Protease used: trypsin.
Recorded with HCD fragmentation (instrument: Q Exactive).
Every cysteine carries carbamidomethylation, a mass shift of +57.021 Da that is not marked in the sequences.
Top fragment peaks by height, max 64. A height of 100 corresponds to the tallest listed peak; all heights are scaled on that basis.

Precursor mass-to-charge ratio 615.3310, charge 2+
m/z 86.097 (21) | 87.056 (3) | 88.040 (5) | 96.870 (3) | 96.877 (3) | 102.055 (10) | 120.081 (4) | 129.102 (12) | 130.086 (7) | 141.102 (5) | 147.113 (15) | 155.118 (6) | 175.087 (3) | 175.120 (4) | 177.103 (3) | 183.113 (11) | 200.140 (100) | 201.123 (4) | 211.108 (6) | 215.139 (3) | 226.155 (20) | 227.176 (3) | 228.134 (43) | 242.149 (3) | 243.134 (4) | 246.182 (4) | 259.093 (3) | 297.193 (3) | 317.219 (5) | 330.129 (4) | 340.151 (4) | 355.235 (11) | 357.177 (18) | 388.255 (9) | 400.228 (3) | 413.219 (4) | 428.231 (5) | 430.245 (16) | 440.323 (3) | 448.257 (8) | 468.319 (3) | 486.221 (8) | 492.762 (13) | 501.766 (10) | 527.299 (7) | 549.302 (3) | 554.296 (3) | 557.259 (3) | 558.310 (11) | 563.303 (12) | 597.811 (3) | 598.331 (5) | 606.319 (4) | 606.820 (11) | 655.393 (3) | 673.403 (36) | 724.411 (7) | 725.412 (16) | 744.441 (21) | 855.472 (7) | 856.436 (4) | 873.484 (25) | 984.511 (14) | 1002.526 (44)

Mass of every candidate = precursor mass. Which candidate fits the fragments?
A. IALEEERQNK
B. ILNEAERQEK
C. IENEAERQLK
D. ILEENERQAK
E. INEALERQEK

C, sequence IENEAERQLK.

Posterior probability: 0.99
Fragment matches: 147.113 = y1, 388.255 = y3, 673.403 = y5, 744.441 = y6, 873.484 = y7, 243.134 = b2, 357.177 = b3, 486.221 = b4, 557.259 = b5, 129.102 = y1-H2O, 130.086 = y1-NH3, 655.393 = y5-H2O, 855.472 = y7-H2O, 340.151 = b3-NH3, 215.139 = a2, 606.319 = prec-H2O 2+, 606.820 = prec-NH3 2+, 330.129 = internal EAE, 86.097 = immonium L/I, 87.056 = immonium N, 102.055 = immonium E